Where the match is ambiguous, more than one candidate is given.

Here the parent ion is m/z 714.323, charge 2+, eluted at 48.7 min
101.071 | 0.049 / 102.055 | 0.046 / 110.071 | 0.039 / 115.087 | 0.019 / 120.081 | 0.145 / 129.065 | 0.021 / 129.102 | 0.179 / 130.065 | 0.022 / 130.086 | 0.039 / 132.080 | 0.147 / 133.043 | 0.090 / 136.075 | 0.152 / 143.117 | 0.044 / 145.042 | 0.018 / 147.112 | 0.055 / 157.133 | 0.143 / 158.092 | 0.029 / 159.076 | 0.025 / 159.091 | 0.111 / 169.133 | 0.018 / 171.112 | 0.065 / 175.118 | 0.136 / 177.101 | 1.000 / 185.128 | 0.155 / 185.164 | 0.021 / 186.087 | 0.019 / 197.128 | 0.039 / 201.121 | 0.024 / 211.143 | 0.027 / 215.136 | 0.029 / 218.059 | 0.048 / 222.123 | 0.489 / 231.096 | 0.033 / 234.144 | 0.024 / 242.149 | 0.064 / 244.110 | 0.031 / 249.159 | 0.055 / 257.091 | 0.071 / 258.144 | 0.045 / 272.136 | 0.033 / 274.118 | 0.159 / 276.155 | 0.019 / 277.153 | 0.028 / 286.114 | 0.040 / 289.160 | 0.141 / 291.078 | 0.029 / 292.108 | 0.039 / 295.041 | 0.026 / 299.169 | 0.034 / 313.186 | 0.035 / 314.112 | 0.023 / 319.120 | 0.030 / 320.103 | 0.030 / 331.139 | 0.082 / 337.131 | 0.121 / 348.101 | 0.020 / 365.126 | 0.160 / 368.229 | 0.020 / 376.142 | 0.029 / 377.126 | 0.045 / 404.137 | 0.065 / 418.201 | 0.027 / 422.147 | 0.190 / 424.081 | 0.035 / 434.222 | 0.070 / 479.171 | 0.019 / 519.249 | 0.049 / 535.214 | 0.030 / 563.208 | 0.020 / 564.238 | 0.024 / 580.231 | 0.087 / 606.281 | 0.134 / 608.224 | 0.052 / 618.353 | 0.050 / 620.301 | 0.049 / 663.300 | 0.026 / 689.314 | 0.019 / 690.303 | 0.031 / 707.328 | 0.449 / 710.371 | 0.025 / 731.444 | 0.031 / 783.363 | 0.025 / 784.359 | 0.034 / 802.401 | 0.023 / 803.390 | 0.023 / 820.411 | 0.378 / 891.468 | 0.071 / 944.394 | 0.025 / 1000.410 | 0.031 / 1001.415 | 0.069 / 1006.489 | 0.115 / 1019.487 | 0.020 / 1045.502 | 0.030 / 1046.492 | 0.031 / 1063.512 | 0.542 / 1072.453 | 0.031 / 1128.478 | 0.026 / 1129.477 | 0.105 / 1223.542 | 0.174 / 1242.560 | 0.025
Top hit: (cam)-FC(cam)GWITSTENR, 80%
Observed mass: 1426.631 Da
Peak assignments:
102.06,E immonium
120.08,F immonium
133.04,C(cam) immonium
158.09,y1-NH3
159.09,W immonium
175.12,y1
177.10,a1
197.13,int IT-H2O
215.14,int IT
218.06,int C(cam)G
231.10,int TE
272.14,y2-NH3
289.16,y2
337.13,a2
365.13,b2
404.14,b3-H2O
418.20,y3
422.15,b3
519.25,y4
580.23,a4
606.28,y5
608.22,b4
689.31,y6-H2O
690.30,y6-NH3
707.33,y6
802.40,y7-H2O
803.39,y7-NH3
820.41,y7
1006.49,y8
1045.50,y9-H2O
1046.49,y9-NH3
1063.51,y9
1223.54,y10

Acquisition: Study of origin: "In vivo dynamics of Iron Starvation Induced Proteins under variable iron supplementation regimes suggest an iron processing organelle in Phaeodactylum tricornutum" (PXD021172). Sample origin: Phaeodactylum tricornutum. Sample details: material: cells. enzyme=trypsin. The experiment used Q Exactive Plus as its mass spectrometer.